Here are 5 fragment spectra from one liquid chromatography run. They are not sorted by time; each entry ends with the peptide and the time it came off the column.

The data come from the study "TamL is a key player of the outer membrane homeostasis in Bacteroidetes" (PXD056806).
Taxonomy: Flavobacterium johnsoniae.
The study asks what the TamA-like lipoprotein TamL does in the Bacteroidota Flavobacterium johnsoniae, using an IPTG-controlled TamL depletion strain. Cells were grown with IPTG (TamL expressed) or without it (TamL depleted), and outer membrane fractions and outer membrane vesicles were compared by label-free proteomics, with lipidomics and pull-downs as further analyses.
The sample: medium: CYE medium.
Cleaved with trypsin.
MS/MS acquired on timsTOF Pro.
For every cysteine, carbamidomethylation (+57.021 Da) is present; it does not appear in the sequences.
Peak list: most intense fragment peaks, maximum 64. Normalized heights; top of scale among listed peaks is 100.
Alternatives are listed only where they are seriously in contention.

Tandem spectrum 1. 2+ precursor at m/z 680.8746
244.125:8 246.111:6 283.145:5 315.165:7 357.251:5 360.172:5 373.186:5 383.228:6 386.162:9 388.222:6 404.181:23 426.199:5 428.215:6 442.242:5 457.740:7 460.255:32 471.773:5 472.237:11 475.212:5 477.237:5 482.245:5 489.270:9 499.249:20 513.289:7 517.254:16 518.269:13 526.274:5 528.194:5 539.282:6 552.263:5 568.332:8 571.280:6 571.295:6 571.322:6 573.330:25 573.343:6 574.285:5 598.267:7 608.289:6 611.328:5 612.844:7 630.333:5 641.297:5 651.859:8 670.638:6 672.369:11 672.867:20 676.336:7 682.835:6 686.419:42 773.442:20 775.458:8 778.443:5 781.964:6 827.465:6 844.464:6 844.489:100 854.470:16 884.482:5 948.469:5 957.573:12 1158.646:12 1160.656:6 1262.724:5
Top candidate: TTSNIASLIAQNK, firm
Peak annotations: 244.125 is y2-17 | 315.165 is int. SNI | 386.162 is b4-18 | 404.181 is b4 | 442.242 is y4-18 | 460.255 is y4 | 489.270 is a5 | 499.249 is b5-18 | 517.254 is b5 | 571.280 is b6-17 | 571.322 is y11-17^2 | 573.330 is y5 | 672.369 is parent-17^2 | 686.419 is y6 | 773.442 is y7 | 827.465 is y8-17 | 844.489 is y8 | 884.482 is b9-17 | 957.573 is y9 | 1158.646 is y11
Recorded at 55.8 min

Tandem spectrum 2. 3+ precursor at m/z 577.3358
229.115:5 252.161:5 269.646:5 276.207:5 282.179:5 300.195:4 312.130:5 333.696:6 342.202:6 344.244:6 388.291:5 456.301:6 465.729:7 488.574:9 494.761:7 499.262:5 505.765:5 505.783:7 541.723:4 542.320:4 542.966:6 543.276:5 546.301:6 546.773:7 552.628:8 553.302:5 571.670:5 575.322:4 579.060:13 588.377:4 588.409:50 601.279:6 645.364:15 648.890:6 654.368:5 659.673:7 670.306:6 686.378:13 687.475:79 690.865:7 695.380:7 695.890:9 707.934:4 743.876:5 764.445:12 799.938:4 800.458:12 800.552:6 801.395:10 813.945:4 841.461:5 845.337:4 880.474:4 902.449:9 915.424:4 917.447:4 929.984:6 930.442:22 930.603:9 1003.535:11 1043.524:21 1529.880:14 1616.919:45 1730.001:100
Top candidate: LSDKELDEIVSIIKK, firm
Peak annotations: 282.179 is int. IVS-18 | 300.195 is int. IVS | 342.202 is int. EIV | 344.244 is y6^2 | 388.291 is y3 | 456.301 is y8-18^2 | 465.729 is b8^2 | 571.670 is parent-17^3 | 588.409 is y5 | 686.378 is b6 | 687.475 is y6 | 707.934 is y12^2 | 799.938 is y14-18^2 | 800.458 is y14-17^2 | 800.552 is y7 | 801.395 is b7 | 902.449 is a8 | 930.442 is b8 | 1043.524 is b9 | 1529.880 is y13 | 1616.919 is y14 | 1730.001 is parent
Recorded at 73.7 min

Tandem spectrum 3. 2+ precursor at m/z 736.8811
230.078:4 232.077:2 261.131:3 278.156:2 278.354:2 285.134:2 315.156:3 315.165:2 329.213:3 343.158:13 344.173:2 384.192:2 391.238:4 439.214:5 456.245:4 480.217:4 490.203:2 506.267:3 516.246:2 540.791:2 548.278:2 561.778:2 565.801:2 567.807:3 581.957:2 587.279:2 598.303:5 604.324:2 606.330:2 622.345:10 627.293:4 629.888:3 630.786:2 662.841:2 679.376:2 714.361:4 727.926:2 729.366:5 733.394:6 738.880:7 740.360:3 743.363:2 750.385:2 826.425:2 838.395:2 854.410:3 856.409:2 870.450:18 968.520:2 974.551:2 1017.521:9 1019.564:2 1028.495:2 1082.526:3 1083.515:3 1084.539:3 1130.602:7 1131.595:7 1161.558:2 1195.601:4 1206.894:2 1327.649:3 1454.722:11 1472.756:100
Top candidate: DNLLFHNIDLMK, firm
Peak annotations: 230.078 is b2 | 261.131 is y2-17 | 278.156 is y2 | 315.165 is a3 | 343.158 is b3 | 391.238 is y3 | 439.214 is b4-17 | 456.245 is b4 | 480.217 is int. HNID | 506.267 is y4 | 565.801 is y9^2 | 598.303 is b10^2 | 622.345 is y10^2 | 679.376 is y11^2 | 733.394 is y6 | 740.360 is b6 | 826.425 is a7 | 854.410 is b7 | 870.450 is y7 | 1017.521 is y8 | 1082.526 is b9 | 1130.602 is y9 | 1195.601 is b10 | 1472.756 is parent
Recorded at 74.0 min

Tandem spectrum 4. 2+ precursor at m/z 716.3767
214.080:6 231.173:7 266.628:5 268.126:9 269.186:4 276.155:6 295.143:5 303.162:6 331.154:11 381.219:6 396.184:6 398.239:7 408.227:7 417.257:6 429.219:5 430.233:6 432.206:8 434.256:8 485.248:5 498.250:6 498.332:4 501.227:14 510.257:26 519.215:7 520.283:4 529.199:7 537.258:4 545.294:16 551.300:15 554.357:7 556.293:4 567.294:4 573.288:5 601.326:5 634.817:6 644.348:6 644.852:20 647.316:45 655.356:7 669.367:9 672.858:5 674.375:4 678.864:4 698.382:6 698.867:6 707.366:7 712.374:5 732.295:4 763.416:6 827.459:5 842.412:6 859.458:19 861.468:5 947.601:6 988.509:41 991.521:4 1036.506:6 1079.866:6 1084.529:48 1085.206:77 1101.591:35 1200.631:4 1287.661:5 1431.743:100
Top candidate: GSSVLEVIHSFEK, firm
Peak annotations: 214.080 is b3-18 | 276.155 is y2 | 430.233 is y7^2 | 485.248 is int. IHSF | 510.257 is y4 | 545.294 is a6 | 551.300 is y9^2 | 573.288 is b6 | 644.348 is y11^2 | 647.316 is y5 | 678.864 is y12-18^2 | 707.366 is parent-18^2 | 859.458 is y7 | 988.509 is y8 | 991.521 is b10-18 | 1101.591 is y9 | 1431.743 is parent
Recorded at 71.2 min

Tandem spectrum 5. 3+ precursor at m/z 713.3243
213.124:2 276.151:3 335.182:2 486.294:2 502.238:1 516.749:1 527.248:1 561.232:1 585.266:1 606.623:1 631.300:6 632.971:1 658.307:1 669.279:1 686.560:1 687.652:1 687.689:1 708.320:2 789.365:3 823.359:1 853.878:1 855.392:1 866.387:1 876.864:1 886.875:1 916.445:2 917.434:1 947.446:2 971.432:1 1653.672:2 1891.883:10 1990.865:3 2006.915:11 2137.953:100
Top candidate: MDGKEVYFDHDWEPIEK, firm
Peak annotations: 276.151 is y2 | 486.294 is y4 | 527.248 is y8^2 | 561.232 is b5 | 631.300 is y15^3 | 658.307 is y10^2 | 669.279 is b11^2 | 789.365 is y12^2 | 823.359 is b7 | 853.878 is y13^2 | 916.445 is y7 | 1891.883 is y15 | 2006.915 is y16 | 2137.953 is parent
Recorded at 57.1 min